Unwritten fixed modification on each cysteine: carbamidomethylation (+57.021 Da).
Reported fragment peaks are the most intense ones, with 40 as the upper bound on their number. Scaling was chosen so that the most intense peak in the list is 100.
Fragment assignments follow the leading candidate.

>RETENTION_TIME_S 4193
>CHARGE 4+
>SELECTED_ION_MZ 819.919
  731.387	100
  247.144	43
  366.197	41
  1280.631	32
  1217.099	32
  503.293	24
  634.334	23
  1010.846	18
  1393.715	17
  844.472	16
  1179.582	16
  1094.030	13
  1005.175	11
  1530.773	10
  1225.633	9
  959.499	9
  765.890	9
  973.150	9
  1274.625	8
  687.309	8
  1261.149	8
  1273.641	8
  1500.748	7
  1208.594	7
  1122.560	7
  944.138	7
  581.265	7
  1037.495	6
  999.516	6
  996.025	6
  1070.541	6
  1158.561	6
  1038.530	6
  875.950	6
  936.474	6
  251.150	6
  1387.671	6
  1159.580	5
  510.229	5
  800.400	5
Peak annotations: y4 503.29, y5 +M 634.33, y6 +P 731.39, y6(2+) 366.20, y7 +L 844.47, y8 +D 959.50, y9 +Y 1122.56, y10 +G 1179.58, y11 +T 1280.63, y12 +L 1393.72, y13 +H 1530.77, y13(2+) 765.89, y17(2+) 996.03, y21(2+) 1225.63, y22(2+) +A 1261.15, y25(3+) +N[Deamidated]GH 944.14, y26(3+) +S 973.15, y27(3+) +L 1010.85, b2 +FV 247.14, b11 1158.56, b21(2+) 1159.58, b22(2+) +D 1217.10, b23(2+) +L 1273.64, b22-NH3(2+) 1208.59, internal LH 251.15
Ranked matches:
* FVLSN[Deamidated]GHASMLQYALLHLTGYDLPMSQLR: 90%
Elemental formula: C148H230N38O42S2; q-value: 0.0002; Order not shown by the fragments: F1-V2, N5-H7, S9-L11, Y13-L16, S26-R29

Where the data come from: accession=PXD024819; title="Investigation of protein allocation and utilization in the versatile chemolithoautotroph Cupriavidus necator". The sample analysed here came from Cupriavidus necator H16. Recorded for this sample: strain: H16 (DSM 428); genome: GCA_000009285.2; material: whole cells; setting: chemostat steady state; medium: minimal medium, ammonium limitation (fructose carbon source); dilution rate: 0.20 per hour. Digestion of the proteins employed trypsin. Setup: Q Exactive HF, HCD.